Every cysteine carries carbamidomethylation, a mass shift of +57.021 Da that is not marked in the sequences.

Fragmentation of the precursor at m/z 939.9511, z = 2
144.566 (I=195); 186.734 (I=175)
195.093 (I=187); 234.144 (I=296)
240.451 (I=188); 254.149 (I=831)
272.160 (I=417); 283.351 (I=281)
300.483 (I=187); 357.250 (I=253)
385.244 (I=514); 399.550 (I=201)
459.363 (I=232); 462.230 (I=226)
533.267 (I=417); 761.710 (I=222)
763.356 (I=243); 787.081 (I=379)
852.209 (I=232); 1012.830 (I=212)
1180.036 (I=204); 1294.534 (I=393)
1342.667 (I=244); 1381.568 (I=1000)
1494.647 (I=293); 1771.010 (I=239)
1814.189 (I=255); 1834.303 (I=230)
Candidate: GTILISSEEGETEANNSK
Assignment confidence: probable
Modifications: none
Elemental formula: C76H127N21O34
Theoretical neutral mass: 1877.8854 Da
Cleavages seen: 8 of 17
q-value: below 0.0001
Taxon: Dicentrarchus labrax
Stretches of unproven order: G1-I3, S7-E11, T12-E13, S17-K18
Fragment ions: 234.14 [y2], 462.23 [y4], 533.27 [y5], 763.36 [y7], 1294.53 [y12], 1381.57 [y13], 1494.65 [y14], 272.16 [b3], 385.24 [b4], 254.15 [b3-18], 357.25 [a4]

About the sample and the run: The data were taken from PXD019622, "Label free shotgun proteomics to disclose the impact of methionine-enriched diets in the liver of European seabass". organism=Dicentrarchus labrax. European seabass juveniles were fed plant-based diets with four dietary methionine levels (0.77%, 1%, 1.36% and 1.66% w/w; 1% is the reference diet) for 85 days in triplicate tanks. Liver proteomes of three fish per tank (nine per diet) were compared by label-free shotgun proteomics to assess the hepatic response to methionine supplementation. Conditions of this sample: material: liver; time: 85 days of feeding. Enzymatic digestion was performed using trypsin. Acquired on Q Exactive.